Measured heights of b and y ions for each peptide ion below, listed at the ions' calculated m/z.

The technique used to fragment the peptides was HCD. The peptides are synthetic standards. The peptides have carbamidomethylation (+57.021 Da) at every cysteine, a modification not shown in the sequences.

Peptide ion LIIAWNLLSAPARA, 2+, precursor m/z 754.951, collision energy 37
<pre>
227.18 = 100% = b2
246.16 = 4% = y2
340.26 = 28% = b3
343.20 = 7% = y7^2+
411.30 = 11% = b4
414.25 = 37% = y4
485.28 = 26% = y5
572.32 = 60% = y6
597.38 = 3% = b5
685.40 = 59% = y7
711.42 = 5% = b6
798.48 = 34% = y8
824.50 = 3% = b7
912.53 = 61% = y9
1098.61 = 60% = y10
1169.64 = 53% = y11
1282.73 = 34% = y12
</pre>

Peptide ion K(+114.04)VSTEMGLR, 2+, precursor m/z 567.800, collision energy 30
<pre>
175.12 = 4% = y1
342.21 = 12% = b2
345.22 = 4% = y3
429.25 = 6% = b3
476.26 = 7% = y4
530.29 = 2% = b4
605.31 = 5% = y5
659.34 = 1% = b5
706.36 = 11% = y6
790.38 = 1% = b6
793.39 = 100% = y7
892.46 = 17% = y8
</pre>

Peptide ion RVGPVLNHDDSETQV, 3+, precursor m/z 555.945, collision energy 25
<pre>
118.09 = 15% = y1
246.14 = 7% = y2
347.19 = 3% = y3
437.26 = 2% = b8^2+
494.77 = 3% = b9^2+
509.32 = 3% = b5
552.28 = 9% = b10^2+
595.80 = 18% = b11^2+
622.40 = 2% = b6
660.32 = 100% = b12^2+
710.84 = 50% = b13^2+
736.45 = 2% = b7
774.87 = 38% = b14^2+
</pre>

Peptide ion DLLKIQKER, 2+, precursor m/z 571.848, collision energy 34
<pre>
175.12 = 69% = y1
229.12 = 59% = b2
304.16 = 7% = y2
337.20 = 2% = y5^2+
342.20 = 13% = b3
401.25 = 51% = y6^2+
432.26 = 15% = y3
457.79 = 54% = y7^2+
470.30 = 3% = b4
514.33 = 21% = y8^2+
560.32 = 51% = y4
583.38 = 9% = b5
673.40 = 100% = y5
711.44 = 2% = b6
801.49 = 60% = y6
914.58 = 21% = y7
968.58 = 2% = b8
</pre>

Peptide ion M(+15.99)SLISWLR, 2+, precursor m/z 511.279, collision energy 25
<pre>
175.12 = 8% = y1
235.07 = 53% = b2
288.20 = 9% = y2
337.70 = 3% = y5^2+
348.16 = 49% = b3
394.24 = 2% = y6^2+
461.24 = 13% = b4
474.28 = 16% = y3
561.31 = 100% = y4
674.40 = 94% = y5
787.48 = 50% = y6
874.51 = 21% = y7
</pre>

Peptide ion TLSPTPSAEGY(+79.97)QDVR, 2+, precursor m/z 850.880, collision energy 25
<pre>
215.14 = 14% = b2
274.19 = 20% = y2
302.17 = 13% = b3
500.27 = 11% = b5
601.25 = 65% = y10^2+
651.77 = 12% = y11^2+
700.30 = 100% = y12^2+
743.81 = 96% = y13^2+
817.32 = 12% = y6
946.37 = 3% = y7
1017.40 = 4% = y8
1201.49 = 56% = y10
1302.54 = 3% = y11
1399.59 = 13% = y12
1486.62 = 4% = y13
</pre>

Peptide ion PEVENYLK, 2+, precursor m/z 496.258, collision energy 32
<pre>
147.11 = 42% = y1
227.10 = 77% = b2
260.20 = 18% = y2
326.17 = 17% = b3
423.26 = 11% = y3
455.21 = 13% = b4
537.30 = 18% = y4
569.26 = 26% = b5
666.35 = 33% = y5
732.32 = 22% = b6
765.41 = 100% = y6
894.46 = 93% = y7
</pre>

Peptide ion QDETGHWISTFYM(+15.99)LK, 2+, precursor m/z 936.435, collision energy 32
<pre>
147.11 = 54% = y1
244.09 = 21% = b2
260.20 = 57% = y2
373.14 = 14% = b3
407.23 = 43% = y3
570.30 = 46% = y4
668.26 = 77% = b6
671.34 = 23% = y10^2+
717.36 = 15% = y5
750.37 = 15% = y12^2+
818.41 = 17% = y6
854.34 = 52% = b7
905.44 = 100% = y7
967.43 = 20% = b8
1018.53 = 74% = y8
1204.61 = 90% = y9
1302.57 = 16% = b11
</pre>

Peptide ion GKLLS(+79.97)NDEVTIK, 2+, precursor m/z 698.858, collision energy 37
<pre>
147.11 = 65% = y1
186.12 = 100% = b2
260.20 = 38% = y2
299.21 = 49% = b3
361.24 = 45% = y3
412.29 = 8% = b4
460.31 = 18% = y4
589.36 = 14% = y5
704.38 = 9% = y6
808.36 = 4% = b7
818.43 = 13% = y7
937.40 = 7% = b8
985.42 = 6% = y8
</pre>

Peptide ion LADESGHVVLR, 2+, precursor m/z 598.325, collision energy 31
<pre>
175.12 = 33% = y1
185.13 = 28% = b2
288.20 = 21% = y2
300.16 = 26% = b3
312.20 = 12% = y5^2+
340.71 = 4% = y6^2+
384.23 = 20% = y7^2+
387.27 = 29% = y3
448.75 = 27% = y8^2+
486.34 = 24% = y4
506.26 = 72% = y9^2+
541.78 = 100% = y10^2+
623.40 = 21% = y5
680.42 = 53% = y6
710.31 = 6% = b7
767.45 = 70% = y7
809.38 = 7% = b8
896.49 = 35% = y8
908.45 = 12% = b9
1011.52 = 75% = y9
1021.53 = 4% = b10
1082.56 = 30% = y10
</pre>

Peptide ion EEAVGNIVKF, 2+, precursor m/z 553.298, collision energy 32
<pre>
166.09 = 19% = y1
259.09 = 40% = b2
294.18 = 82% = y2
330.13 = 22% = b3
339.20 = 11% = y6^2+
393.25 = 24% = y3
506.33 = 8% = y4
600.26 = 3% = b6
620.38 = 8% = y5
677.40 = 100% = y6
713.35 = 4% = b7
776.47 = 30% = y7
847.50 = 48% = y8
976.55 = 3% = y9
</pre>

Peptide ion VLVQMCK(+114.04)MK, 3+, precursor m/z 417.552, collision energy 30
<pre>
147.11 = 45% = y1
213.16 = 94% = b2
278.15 = 43% = y2
312.23 = 15% = b3
340.66 = 6% = y4^2+
440.29 = 9% = b4
520.29 = 50% = y3
680.32 = 67% = y4
811.36 = 100% = y5
939.42 = 37% = y6
1038.49 = 5% = y7
</pre>

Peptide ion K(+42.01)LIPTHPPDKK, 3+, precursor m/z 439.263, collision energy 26
<pre>
147.11 = 20% = y1
275.21 = 37% = y2
284.20 = 67% = b2
292.67 = 38% = y5^2+
361.20 = 11% = y6^2+
366.72 = 12% = b6^2+
397.28 = 42% = b3
411.73 = 4% = y7^2+
460.25 = 100% = y8^2+
487.29 = 12% = y4
516.80 = 66% = y9^2+
521.29 = 11% = b9^2+
573.34 = 11% = y10^2+
584.34 = 77% = y5
585.34 = 20% = b10^2+
595.38 = 5% = b5
721.40 = 7% = y6
732.44 = 10% = b6
822.45 = 6% = y7
919.50 = 17% = y8
</pre>